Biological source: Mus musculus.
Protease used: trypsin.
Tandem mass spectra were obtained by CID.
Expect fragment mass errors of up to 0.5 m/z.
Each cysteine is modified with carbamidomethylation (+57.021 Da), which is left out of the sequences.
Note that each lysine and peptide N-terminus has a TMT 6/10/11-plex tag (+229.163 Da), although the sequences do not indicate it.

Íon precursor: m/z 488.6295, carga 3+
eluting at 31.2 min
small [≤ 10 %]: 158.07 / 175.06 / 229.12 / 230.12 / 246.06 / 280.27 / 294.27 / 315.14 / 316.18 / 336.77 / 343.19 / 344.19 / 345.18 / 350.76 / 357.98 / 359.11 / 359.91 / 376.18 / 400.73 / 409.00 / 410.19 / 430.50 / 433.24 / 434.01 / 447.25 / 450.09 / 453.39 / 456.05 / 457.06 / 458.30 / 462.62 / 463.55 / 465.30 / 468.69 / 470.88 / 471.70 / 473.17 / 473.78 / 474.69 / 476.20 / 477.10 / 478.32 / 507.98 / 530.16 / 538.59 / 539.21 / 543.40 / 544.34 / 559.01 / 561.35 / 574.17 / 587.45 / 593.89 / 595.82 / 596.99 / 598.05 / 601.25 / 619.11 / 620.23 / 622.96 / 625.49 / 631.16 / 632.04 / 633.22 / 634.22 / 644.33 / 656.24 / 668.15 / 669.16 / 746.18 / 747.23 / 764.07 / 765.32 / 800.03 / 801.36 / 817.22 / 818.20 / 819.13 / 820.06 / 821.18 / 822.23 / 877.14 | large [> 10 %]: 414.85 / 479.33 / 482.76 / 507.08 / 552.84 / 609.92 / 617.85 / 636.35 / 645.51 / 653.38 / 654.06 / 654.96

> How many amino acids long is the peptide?
It contains 8 residues.

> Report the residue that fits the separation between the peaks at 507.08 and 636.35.
A residue mass of 129.04, that of glutamate (E), matches the observed gap of 129.27.

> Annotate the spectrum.
175.06 → y(1)
294.27 → b(1)^2+
343.19 → y(3)-NH3
414.85 → b(3)^2+
479.33 → b(4)^2+
482.76 → precursor-H2O^3+
507.08 → y(4)
507.98 → y(4) isotope
552.84 → b(5)^2+
587.45 → b(1)
609.92 → b(6)^2+
636.35 → y(5)
645.51 → b(7)^2+

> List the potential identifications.
KLQEFNAR
Confidence: 99%